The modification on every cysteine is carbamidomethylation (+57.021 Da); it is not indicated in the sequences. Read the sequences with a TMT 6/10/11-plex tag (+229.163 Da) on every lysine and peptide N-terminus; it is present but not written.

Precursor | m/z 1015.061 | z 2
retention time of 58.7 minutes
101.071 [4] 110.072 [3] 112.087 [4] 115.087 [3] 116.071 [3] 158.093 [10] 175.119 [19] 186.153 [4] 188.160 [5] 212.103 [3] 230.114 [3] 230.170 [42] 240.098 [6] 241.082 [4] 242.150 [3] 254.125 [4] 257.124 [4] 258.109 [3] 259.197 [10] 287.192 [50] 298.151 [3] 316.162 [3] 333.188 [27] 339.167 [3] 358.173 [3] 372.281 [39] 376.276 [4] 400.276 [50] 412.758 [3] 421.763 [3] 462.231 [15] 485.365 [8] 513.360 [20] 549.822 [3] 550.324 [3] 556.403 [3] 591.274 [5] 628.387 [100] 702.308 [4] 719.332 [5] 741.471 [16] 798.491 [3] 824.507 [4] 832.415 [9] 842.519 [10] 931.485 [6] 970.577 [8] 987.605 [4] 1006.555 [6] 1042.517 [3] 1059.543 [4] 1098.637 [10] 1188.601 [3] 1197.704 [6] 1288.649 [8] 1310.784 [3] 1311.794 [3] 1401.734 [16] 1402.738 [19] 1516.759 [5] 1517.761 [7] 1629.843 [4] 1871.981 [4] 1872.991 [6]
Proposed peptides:
1) GLLDLTQQVLQEEGTR - near certain, 99%
Modified residues: only the fixed ones
Chemical formula: C84[13C]4H150N23[15N]O30
Monoisotopic mass: 2028.1054 Da
Explained intensity: 89%
Bond coverage: 14 of 15
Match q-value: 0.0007
From protein: Mitochondrial thiamine pyrophosphate carrier (Slc25a19, Q9DAM5)
Protein positions: 264-279
Observed mass: 2028.107 Da
Residues whose order the peaks leave open: G14-T15
Assignments:
| m/z | ion |
|---|---|
| 101.071 | immonium Q |
| 112.087 | immonium R-NH3 |
| 158.093 | y1-NH3 |
| 175.119 | y1 |
| 212.103 | internal-TQ-H2O |
| 230.114 | internal-TQ |
| 230.170 | tag ion |
| 240.098 | internal-QE-H2O |
| 242.150 | internal-LQ |
| 257.124 | internal-QQ |
| 258.109 | internal-QE |
| 259.197 | a1 |
| 287.192 | b1 |
| 316.162 | y3-NH3 |
| 333.188 | y3 |
| 358.173 | internal-TQQ |
| 372.281 | a2 |
| 400.276 | b2 |
| 462.231 | y4 |
| 485.365 | a3 |
| 513.360 | b3 |
| 591.274 | y5 |
| 628.387 | b4 |
| 702.308 | y6-NH3 |
| 719.332 | y6 |
| 741.471 | b5 |
| 824.507 | b6-H2O |
| 832.415 | y7 |
| 842.519 | b6 |
| 931.485 | y8 |
| 970.577 | b7 |
| 1006.555 | precursor-NH3++ |
| 1042.517 | y9-NH3 |
| 1059.543 | y9 |
| 1098.637 | b8 |
| 1197.704 | b9 |
| 1288.649 | y11 |
| 1310.784 | b10 |
| 1311.794 | b10 M+1 |
| 1401.734 | y12 |
| 1402.738 | y12 M+1 |
| 1516.759 | y13 |
| 1517.761 | y13 M+1 |
| 1629.843 | y14 |

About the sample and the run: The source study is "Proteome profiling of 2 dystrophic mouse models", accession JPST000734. The sample was taken from Mus musculus. Sample conditions: strain: C57BL/6 background; material: tibialis anterior muscle; health: mixed: healthy and Duchenne muscular dystrophy models; multiplexed genotypes: wild type, mdx, mdx52 (3 mice each); fraction: IEF fraction 21. Digest: trypsin. Acquisition details: instrument Q Exactive, fragmentation HCD.